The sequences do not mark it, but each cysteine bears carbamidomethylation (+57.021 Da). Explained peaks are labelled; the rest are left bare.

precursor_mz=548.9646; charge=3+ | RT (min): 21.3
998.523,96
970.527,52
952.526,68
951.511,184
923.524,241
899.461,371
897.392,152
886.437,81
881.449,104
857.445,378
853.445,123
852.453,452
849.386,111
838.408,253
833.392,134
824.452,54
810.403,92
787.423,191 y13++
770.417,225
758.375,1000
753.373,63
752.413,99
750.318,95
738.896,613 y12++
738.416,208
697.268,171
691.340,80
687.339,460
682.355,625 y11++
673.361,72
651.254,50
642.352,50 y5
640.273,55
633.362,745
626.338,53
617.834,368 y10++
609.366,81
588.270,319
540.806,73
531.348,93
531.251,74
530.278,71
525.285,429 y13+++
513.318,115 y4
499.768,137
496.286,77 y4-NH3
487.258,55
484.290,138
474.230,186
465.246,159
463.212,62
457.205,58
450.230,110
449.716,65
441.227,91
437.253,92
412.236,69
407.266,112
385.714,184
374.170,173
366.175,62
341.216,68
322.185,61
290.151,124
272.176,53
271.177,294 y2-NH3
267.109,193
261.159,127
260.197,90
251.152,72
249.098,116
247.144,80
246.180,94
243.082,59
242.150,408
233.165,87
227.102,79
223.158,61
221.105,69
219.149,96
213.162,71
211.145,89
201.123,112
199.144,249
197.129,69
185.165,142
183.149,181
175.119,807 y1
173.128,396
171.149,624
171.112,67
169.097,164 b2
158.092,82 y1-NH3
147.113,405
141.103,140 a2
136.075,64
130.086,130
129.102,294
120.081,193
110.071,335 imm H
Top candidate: APLEHELGREPQLR
Probability: 0.99
Modifications: none | Formula: C71H117N23O22 | Calculated mass: 1643.8744 Da | Backbone bonds with an ion: 7 of 13 | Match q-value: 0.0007 | Organism: Bos taurus | Order not shown by the fragments: H5-R9, P11-L13

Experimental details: The sample under study is from Bos taurus. The digest was prepared with trypsin. Fragmentation by HCD; spectra measured on Q Exactive HF.